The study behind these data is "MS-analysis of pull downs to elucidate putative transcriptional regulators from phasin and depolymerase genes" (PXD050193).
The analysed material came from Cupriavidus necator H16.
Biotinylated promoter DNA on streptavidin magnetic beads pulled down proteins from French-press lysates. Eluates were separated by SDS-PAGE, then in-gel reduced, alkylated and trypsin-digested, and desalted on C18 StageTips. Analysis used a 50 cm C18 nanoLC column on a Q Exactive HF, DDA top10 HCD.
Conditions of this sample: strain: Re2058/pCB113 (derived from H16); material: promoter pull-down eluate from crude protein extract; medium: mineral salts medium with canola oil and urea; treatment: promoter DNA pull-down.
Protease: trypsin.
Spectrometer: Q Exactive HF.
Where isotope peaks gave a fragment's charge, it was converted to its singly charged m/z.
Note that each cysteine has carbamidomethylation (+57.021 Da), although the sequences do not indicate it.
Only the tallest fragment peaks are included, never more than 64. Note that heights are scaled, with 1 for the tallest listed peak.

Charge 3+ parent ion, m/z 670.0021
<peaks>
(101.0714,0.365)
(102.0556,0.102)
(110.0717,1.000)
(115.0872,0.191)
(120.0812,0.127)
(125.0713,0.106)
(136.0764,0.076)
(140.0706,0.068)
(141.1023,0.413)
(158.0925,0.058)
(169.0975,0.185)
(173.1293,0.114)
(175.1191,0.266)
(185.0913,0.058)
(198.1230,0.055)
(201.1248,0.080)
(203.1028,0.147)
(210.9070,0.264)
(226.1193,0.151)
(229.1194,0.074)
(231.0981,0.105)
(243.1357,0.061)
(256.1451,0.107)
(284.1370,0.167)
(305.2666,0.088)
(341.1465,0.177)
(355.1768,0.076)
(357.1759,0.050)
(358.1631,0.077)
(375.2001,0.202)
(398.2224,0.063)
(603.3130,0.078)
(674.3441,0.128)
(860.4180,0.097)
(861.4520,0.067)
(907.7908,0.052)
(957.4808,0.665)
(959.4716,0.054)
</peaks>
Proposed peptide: APQDLELFHPWALDAER
Probability correct: 90%
Alternatives: n/a
Molecular formula: C92H134N24O27 | Bonds covered: 7 of 16 | Taxon: Cupriavidus necator | Measured neutral mass: 2006.984 Da | Residues the ladder does not order: A1-P2, Q3-H9, L13-D14, A15-E16
Explained peaks:
y1 +R: 175.1191
y3 +AE: 375.2001
y5 +LD: 603.3130
y6 +A: 674.3441
y7 +W: 860.4180
y8 +P: 957.4808
b2 +AP: 169.0975
y1-NH3: 158.0925
a2: 141.1023
internal PQ-CO: 198.1230
internal DL-CO: 201.1248
internal PQ: 226.1193
internal DL: 229.1194
internal LE: 243.1357
internal PQD: 341.1465
internal PWA: 355.1768
internal QDL: 357.1759
internal DLE: 358.1631
internal LFH: 398.2224
Imm-Q: 101.0714
Imm-E: 102.0556
Imm-H: 110.0717
Imm-F: 120.0812